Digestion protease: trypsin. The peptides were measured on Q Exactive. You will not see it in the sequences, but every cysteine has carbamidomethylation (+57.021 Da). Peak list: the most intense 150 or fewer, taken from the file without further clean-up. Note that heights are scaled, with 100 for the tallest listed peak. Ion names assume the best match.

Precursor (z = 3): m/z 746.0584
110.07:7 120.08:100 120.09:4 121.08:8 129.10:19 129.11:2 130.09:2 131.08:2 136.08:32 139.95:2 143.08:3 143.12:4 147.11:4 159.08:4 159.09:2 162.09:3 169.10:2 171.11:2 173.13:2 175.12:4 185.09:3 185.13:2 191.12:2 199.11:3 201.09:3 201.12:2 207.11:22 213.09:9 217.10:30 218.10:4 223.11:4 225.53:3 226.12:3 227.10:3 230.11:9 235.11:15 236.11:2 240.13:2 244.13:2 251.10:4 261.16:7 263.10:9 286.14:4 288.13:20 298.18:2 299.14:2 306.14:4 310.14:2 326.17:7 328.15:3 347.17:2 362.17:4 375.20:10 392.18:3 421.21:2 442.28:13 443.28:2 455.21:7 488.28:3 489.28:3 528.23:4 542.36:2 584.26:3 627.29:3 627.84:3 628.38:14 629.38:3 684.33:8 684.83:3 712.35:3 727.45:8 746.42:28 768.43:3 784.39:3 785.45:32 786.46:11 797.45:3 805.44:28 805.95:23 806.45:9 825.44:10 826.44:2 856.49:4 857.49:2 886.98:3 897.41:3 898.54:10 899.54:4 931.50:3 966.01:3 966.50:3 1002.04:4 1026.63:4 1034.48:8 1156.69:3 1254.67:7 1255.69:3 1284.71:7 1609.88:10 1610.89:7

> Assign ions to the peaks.
147.11 = y1 +K, 261.16 = y2 +N, 131.08 = y2++, 375.20 = y3 +N, 488.28 = y4 +L, 785.45 = y7 +PSI, 898.54 = y8 +L, 1026.63 = y9 +K, 1284.71 = y11 +EE, 1609.88 = y14 +PDL, 805.44 = y14++, 886.98 = y15++ +Y, 966.01 = y17++ +AS, 235.11 = b2 +FS, 306.14 = b3 +A, 931.50 = b17++, 129.10 = y1-H2O, 130.09 = y1-NH3, 244.13 = y2-NH3, 768.43 = y7-NH3, 217.10 = b2-H2O, 288.13 = b3-H2O, 207.11 = a2, 143.08 = internal AA, 159.08 = internal SA, 173.13 = internal SI-CO, 185.09 = internal PS, 201.12 = internal SI, 213.09 = internal PD, 223.11 = internal SY-CO, 230.11 = internal SAA, 251.10 = internal SY, 298.18 = internal LPS, 326.17 = internal PDL, 455.21 = internal PDLE, 584.26 = internal PDLEE, 712.35 = internal PDLEEK, 120.08 = immonium F, 136.08 = immonium Y, 121.08 = immonium F 13C, 218.10 = b2-H2O 13C, 236.11 = b2 13C, 786.46 = y7 13C, 805.95 = y14++ 13C, 806.45 = y14++ 13C2, 899.54 = y8 13C, 966.50 = y17++ 13C, 1610.89 = y14 13C

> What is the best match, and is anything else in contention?
FSAASYPDLEEKLPSILNNK (confidence 99%)